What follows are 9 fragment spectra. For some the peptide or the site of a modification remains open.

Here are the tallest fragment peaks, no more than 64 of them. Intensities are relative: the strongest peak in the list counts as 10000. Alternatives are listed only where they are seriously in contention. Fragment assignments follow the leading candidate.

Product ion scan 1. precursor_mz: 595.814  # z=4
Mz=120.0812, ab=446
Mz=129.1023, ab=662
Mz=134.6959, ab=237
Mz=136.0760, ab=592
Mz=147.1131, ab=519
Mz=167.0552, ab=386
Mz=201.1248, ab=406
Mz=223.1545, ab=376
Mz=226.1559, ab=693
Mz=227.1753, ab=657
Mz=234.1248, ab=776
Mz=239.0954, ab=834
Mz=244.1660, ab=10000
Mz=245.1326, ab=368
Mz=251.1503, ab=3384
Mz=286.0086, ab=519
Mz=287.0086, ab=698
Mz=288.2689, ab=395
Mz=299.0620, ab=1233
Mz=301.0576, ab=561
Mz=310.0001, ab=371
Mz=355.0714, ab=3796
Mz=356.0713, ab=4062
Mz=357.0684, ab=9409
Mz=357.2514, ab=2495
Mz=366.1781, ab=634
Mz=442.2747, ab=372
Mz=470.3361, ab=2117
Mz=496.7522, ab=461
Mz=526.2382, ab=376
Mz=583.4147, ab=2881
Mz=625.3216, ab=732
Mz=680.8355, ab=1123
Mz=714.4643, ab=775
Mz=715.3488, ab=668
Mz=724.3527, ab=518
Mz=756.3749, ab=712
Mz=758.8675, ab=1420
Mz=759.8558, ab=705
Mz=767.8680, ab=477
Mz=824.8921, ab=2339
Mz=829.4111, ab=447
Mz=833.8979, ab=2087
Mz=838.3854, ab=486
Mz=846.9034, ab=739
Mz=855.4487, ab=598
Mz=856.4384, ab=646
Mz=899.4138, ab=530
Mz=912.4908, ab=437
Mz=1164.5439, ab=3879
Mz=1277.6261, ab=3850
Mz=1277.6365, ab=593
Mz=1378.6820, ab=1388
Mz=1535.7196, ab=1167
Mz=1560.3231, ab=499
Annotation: 147.1131 y1 +K | 244.1660 y2 +P | 357.2514 y3 +I | 470.3361 y4 +I | 583.4147 y5 +L | 714.4643 y6 +M | 251.1503 b2 +LH | 366.1781 b3 +D | 756.3749 b6 +YNI | 855.4487 b7 +V | 496.7522 b8^2+ +H | 1164.5439 b10 +GD | 1277.6261 b11 +L | 1378.6820 b12 +T | 833.8979 b15^2+ +SSN | 899.4138 b16^2+ +M | 129.1023 y1-H2O | 226.1559 y2-H2O | 680.8355 b12-H2O^2+ | 724.3527 b13-H2O^2+ | 1535.7196 b14-NH3 | 767.8680 b14-H2O^2+ | 824.8921 b15-H2O^2+ | 223.1545 a2 | 227.1753 int. LI | 245.1326 int. ML | 136.0760 imm. Y
Candidate peptides:
1. LHDYNIVHGDLTSSNMLIIPK (high, 99%)
Modifications: none; Chemical formula: C106H170N28O32S; Share of listed intensity explained: 58%; Bond coverage: 14 of 20; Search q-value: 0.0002; Order taken from the database: L1-H2, Y4-I6, G9-D10, S13-N15

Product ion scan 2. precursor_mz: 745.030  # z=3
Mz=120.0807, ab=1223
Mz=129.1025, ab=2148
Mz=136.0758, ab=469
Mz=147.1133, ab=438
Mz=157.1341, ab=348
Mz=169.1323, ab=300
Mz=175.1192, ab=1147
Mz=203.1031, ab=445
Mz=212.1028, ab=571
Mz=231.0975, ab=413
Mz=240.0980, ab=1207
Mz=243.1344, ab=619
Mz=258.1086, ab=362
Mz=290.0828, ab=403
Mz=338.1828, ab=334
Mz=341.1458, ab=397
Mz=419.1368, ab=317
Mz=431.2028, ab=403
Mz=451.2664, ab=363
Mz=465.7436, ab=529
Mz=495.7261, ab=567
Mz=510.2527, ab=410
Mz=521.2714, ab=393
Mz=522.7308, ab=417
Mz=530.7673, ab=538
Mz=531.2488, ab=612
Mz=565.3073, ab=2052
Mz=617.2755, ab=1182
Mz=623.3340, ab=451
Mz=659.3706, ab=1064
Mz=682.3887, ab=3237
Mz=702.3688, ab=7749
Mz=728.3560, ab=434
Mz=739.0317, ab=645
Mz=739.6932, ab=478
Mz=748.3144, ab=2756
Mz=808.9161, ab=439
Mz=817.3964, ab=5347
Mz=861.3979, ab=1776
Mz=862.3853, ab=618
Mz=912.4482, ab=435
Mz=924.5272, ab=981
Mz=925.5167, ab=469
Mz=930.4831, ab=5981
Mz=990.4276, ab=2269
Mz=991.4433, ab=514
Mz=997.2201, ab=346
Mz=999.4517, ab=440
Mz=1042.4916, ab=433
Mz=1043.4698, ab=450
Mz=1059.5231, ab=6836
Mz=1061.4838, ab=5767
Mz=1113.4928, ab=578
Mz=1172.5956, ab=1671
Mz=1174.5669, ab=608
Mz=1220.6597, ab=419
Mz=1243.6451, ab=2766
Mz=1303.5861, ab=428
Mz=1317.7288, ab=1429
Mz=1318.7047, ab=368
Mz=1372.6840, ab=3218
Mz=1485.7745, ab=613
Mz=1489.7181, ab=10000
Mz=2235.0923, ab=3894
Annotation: 175.1192 y1 +R | 338.1828 y2 +Y | 451.2664 y3 +L | 565.3073 y4 +N | 702.3688 y5 +H | 817.3964 y6 +D | 930.4831 y7 +L | 465.7436 y7^2+ | 1059.5231 y8 +E | 1172.5956 y9 +L | 1243.6451 y10 +A | 1372.6840 y11 +E | 1485.7745 y12 +I | 808.9161 y13^2+ +M | 617.2755 b5 | 748.3144 b6 +M | 861.3979 b7 +I | 431.2028 b7^2+ | 990.4276 b8 +E | 495.7261 b8^2+ | 1061.4838 b9 +A | 531.2488 b9^2+ | 1174.5669 b10 +L | 1303.5861 b11 +E | 1042.4916 y8-NH3 | 1043.4698 b9-H2O | 522.7308 b9-NH3^2+ | 739.0317 parent-H2O^3+ | 240.0980 int. EQ-H2O | 243.1344 int. IE | 258.1086 int. EQ | 290.0828 int. C[+57.0215]E | 136.0758 imm. Y
Candidate peptides:
1. KAC[+57.0215]EQMIEALELDHNLYR (high, 99%)
Modifications: carbamidomethylation on C3; Chemical formula: C95H153N27O31S2; Share of listed intensity explained: 64%; Bond coverage: 13 of 17; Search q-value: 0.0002; Order taken from the database: K1-Q5

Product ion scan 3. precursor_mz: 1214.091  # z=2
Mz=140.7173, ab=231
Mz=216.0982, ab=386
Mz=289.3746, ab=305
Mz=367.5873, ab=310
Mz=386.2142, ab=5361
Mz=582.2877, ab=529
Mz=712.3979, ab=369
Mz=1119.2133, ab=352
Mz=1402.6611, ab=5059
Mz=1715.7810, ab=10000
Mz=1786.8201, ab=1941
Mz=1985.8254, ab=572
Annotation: 386.2142 y3 +PNR | 1402.6611 y14 | 1715.7810 y17 +PSE | 1786.8201 y18 +A | 712.3979 b7 | 216.0982 int. NT
Candidate peptides:
1. ILNTAQAPSEPSAGSSTSNIDPNR (low, 60%)

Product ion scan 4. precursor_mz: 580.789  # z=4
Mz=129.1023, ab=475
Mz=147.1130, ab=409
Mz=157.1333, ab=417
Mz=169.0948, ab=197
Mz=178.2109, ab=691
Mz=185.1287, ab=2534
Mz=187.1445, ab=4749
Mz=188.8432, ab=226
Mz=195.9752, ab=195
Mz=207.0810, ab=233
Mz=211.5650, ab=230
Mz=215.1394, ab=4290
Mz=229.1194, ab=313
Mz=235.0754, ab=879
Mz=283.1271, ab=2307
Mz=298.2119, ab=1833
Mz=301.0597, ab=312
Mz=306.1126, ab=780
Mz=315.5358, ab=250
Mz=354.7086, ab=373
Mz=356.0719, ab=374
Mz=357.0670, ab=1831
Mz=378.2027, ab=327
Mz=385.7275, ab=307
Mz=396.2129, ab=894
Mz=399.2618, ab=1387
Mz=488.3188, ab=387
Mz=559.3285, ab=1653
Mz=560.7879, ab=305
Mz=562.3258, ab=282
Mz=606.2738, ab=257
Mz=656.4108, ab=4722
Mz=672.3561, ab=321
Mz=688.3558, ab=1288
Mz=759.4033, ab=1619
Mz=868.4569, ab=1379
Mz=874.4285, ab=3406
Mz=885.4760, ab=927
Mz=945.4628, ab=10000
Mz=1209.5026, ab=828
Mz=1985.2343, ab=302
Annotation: 147.1130 y1 +K | 488.3188 y4 +NVK | 656.4108 y6 +PA | 385.7275 y7^2+ +N | 885.4760 y8 +D | 672.3561 y18^3+ | 235.0754 b2 +M[+15.9949]S | 306.1126 b3 +A | 1209.5026 b11 | 129.1023 y1-H2O | 868.4569 y8-NH3 | 207.0810 a2
Candidate peptides:
1. M[+15.9949]SASEEDSKIDLLDNPANVKK (fairly high, 90%)
Modifications: oxidation on M1; Chemical formula: C96H162N26O38S; Share of listed intensity explained: 21%; Bond coverage: 8 of 20; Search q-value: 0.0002; Order taken from the database: M1-S2, S4-D11, P16-A17, N18-K20

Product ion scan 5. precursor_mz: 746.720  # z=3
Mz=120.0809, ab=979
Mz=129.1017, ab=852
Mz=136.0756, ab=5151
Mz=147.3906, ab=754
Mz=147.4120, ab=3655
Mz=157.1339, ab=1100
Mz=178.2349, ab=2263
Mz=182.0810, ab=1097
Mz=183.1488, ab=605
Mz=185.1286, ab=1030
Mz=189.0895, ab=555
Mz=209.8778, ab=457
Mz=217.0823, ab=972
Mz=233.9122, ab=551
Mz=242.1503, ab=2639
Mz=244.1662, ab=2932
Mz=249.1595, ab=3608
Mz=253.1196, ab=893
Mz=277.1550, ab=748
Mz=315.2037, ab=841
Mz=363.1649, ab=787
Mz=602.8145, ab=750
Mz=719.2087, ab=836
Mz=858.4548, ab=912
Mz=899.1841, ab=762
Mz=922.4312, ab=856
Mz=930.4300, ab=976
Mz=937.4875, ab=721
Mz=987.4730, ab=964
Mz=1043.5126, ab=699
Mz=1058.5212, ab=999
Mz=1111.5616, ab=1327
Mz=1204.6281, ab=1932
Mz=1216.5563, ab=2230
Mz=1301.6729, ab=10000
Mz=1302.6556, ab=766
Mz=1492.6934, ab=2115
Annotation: 244.1662 y2 +PK | 315.2037 y3 +A | 1204.6281 y12 | 602.8145 y12^2+ | 1301.6729 y13 +P | 937.4875 b8 | 129.1017 y1-H2O | 120.0809 imm. F | 136.0756 imm. Y
Candidate peptides:
1. LFTQGYQVPPGATYTAVEAPK (low, 60%)

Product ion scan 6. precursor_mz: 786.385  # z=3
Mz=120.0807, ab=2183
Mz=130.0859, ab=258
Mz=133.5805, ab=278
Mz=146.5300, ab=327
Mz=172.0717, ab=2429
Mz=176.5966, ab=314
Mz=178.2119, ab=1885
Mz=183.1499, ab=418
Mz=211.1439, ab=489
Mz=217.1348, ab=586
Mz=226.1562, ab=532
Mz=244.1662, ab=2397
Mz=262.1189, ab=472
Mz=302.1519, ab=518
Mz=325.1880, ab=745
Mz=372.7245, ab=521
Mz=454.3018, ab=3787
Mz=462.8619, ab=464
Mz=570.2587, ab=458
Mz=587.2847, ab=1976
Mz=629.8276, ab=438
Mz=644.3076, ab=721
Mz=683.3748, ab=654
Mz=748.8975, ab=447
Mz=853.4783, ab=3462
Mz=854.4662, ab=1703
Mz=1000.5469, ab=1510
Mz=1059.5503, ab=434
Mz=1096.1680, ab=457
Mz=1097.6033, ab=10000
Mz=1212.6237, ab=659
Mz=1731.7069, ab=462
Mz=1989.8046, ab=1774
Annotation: 244.1662 y2 +PK | 454.3018 y4 +PL | 683.3748 y6 +ND | 853.4783 y8 +GL | 1000.5469 y9 +F | 1097.6033 y10 +P | 1212.6237 y11 +D | 172.0717 b2 +GN | 130.0859 y1-NH3 | 226.1562 y2-H2O | 183.1499 int. PL-CO | 211.1439 int. PL | 262.1189 int. NF | 302.1519 int. PFG | 325.1880 int. PLN | 587.2847 int. PLNFD | 644.3076 int. PFGLND | 120.0807 imm. F
Candidate peptides:
1. GNVNSSDPLNFDPFGLNDPLPK (fairly high, 90%)
Modifications: none; Chemical formula: C105H157N27O35; Share of listed intensity explained: 76%; Bond coverage: 8 of 21; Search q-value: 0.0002; Order taken from the database: G1-N2, V3-F11, G15-L16, N17-D18, P19-L20, P21-K22

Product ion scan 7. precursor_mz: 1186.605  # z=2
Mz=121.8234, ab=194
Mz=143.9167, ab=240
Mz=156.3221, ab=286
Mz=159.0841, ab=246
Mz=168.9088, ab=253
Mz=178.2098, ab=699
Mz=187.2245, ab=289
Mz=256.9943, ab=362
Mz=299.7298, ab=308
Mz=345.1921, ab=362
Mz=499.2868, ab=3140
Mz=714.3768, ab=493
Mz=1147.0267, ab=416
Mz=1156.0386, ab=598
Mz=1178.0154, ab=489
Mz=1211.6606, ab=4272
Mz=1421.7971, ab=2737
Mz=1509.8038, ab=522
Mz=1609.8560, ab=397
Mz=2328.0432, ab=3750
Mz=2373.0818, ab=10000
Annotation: 499.2868 y5 | 714.3768 y7 +NT | 1211.6606 y12 | 1421.7971 y14 +PI
Candidate peptides:
1. TTC[+57.0215]TGLETSPIPSLSINTPPGTK (low, 60%)

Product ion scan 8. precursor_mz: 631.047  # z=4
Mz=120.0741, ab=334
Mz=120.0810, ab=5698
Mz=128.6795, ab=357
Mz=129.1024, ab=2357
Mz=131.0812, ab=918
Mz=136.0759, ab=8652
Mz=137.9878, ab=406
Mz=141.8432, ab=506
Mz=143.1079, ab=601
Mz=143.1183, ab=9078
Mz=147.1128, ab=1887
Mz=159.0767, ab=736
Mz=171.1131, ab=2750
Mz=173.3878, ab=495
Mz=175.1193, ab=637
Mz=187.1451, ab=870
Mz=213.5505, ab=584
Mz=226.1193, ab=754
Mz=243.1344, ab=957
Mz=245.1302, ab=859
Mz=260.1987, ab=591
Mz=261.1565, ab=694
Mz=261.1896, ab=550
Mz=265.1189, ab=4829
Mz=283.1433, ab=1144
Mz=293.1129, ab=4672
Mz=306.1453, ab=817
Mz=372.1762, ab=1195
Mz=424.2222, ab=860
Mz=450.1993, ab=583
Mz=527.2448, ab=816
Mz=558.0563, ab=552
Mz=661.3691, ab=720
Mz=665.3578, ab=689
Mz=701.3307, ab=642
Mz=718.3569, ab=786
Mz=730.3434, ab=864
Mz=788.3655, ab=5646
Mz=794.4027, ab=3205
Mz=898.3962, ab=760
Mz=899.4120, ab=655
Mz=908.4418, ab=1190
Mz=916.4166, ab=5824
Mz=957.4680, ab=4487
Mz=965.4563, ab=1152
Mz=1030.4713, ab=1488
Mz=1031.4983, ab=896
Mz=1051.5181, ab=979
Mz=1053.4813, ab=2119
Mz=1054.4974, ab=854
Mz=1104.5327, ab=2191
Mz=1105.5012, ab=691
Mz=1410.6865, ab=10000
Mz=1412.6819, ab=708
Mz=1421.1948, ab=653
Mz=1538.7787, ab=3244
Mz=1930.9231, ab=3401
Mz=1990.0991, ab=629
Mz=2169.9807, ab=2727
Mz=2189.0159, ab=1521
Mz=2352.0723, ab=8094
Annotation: 175.1193 y1 +R | 701.3307 y5 | 788.3655 y6 +S | 916.4166 y7 +Q | 1053.4813 y8 +H | 527.2448 y8^2+ | 1410.6865 y11 +PFL | 1538.7787 y12 +K | 965.4563 y15^2+ +DFE | 171.1131 b2 +AV | 898.3962 y7-H2O | 450.1993 y7-NH3^2+ | 2169.9807 y17-H2O | 143.1183 a2 | 245.1302 int. PF | 265.1189 int. YE-CO | 293.1129 int. YE | 120.0810 imm. F | 136.0759 imm. Y
Candidate peptides:
1. AVYEEDFEKPFLHQSSEFYR (fairly high, 90%)
Modifications: none; Chemical formula: C117H161N27O36; Share of listed intensity explained: 57%; Bond coverage: 9 of 19; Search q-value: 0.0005; Order taken from the database: A1-V2, Y3-E5, D6-E8, P10-L12, S16-Y19

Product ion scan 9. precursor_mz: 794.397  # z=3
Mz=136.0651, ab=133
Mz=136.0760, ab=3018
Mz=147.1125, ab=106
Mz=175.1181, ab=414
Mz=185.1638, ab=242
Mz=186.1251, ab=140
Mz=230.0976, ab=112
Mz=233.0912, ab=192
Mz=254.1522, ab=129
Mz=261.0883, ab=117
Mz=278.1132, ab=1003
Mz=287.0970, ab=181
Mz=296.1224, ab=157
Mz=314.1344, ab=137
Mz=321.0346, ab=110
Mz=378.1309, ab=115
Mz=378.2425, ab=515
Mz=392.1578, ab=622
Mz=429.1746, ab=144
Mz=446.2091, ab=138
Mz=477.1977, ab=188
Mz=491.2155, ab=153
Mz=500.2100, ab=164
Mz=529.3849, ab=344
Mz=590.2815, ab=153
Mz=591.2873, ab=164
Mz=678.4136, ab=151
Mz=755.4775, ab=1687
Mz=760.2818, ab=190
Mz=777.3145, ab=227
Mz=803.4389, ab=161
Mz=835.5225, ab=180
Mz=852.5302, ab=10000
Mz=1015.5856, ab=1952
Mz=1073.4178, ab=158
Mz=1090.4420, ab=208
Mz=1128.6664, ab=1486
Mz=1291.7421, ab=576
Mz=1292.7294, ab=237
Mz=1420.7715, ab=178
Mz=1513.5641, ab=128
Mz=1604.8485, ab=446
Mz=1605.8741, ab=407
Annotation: 175.1181 y1 +R | 529.3849 y4 +ILK | 755.4775 y6 +PE | 378.2425 y6^2+ | 852.5302 y7 +P | 1015.5856 y8 +Y | 1128.6664 y9 +L | 1291.7421 y10 +Y | 1420.7715 y11 +E | 1604.8485 y13 +PS | 278.1132 b2 +YN | 392.1578 b3 +N | 491.2155 b4 +V | 777.3145 b7 +DGN | 1090.4420 b10 +PSE | 261.0883 b2-NH3 | 760.2818 b7-NH3 | 1073.4178 b10-NH3 | 287.0970 int. DGN | 296.1224 int. PSE-H2O | 314.1344 int. PSE | 477.1977 int. PSEY | 590.2815 int. PSEYL | 678.4136 int. PPEILK | 136.0760 imm. Y
Candidate peptides:
1. YNNVDGNPSEYLYPPEILKR (high, 99%)
Modifications: none; Chemical formula: C108H161N27O34; Share of listed intensity explained: 89%; Bond coverage: 12 of 19; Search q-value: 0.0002; Order taken from the database: Y1-N2, D5-N7, P8-S9, P15-E16, I17-K19

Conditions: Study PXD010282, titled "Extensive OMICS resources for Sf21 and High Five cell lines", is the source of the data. Species in the dataset: Spodoptera frugiperda and Trichoplusia ni. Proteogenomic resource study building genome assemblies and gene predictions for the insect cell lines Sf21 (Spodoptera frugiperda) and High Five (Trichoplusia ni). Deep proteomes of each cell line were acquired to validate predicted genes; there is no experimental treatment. Protein digestion was performed with trypsin. Multiply charged fragments may be listed at their singly charged m/z, since the data were charge-deconvoluted.